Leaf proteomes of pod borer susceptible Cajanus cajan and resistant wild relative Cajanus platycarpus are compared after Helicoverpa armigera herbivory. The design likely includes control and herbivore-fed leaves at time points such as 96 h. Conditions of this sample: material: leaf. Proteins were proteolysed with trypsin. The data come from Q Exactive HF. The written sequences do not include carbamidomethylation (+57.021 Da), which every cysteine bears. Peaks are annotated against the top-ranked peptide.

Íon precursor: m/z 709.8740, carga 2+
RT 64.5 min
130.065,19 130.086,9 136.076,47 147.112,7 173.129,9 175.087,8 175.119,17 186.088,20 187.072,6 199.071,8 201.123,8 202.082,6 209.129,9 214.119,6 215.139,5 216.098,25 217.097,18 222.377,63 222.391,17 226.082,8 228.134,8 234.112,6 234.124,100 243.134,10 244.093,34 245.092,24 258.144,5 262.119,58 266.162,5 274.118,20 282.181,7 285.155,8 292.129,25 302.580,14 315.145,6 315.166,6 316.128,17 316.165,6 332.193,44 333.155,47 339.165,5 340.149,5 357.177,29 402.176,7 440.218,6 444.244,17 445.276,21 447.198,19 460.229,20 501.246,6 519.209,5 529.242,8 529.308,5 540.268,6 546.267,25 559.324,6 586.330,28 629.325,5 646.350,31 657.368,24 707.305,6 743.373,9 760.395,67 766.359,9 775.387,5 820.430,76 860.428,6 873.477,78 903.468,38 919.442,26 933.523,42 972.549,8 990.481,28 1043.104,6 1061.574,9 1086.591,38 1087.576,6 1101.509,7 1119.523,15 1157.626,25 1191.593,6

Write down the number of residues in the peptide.
It contains 13 residues.

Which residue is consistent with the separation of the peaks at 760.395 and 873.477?
The gap equals 113.082 and corresponds to leucine or isoleucine (L/I), which has a residue mass of 113.084.

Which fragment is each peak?
147.112 (y1) | 332.193 (y3) | 445.276 (y4) | 559.324 (y5) | 646.350 (y6) | 760.395 (y7) | 873.477 (y8) | 972.549 (y9) | 1086.591 (y10) | 1157.626 (y11) | 262.119 (b2) | 333.155 (b3) | 447.198 (b4) | 546.267 (b5) | 860.428 (b8) | 130.086 (y1-NH3) | 258.144 (y2-NH3) | 315.166 (y3-NH3) | 629.325 (y6-NH3) | 743.373 (y7-NH3) | 245.092 (b2-NH3) | 315.145 (b3-H2O) | 316.128 (b3-NH3) | 529.242 (b5-NH3) | 234.124 (a2) | 186.088 (int(AN)) | 202.082 (int(NS)) | 214.119 (int(NV)) | 228.134 (int(IN)) | 285.155 (int(ANV))

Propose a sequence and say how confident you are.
{"NFANVINSNIGQK": "99%"}
Probably co-isolated: VSIEAGSTFGWHK, 2+, precursor 709.86. Ions: 775.387 (y6) | 919.442 (y8) | 990.481 (y9) | 1119.523 (y10)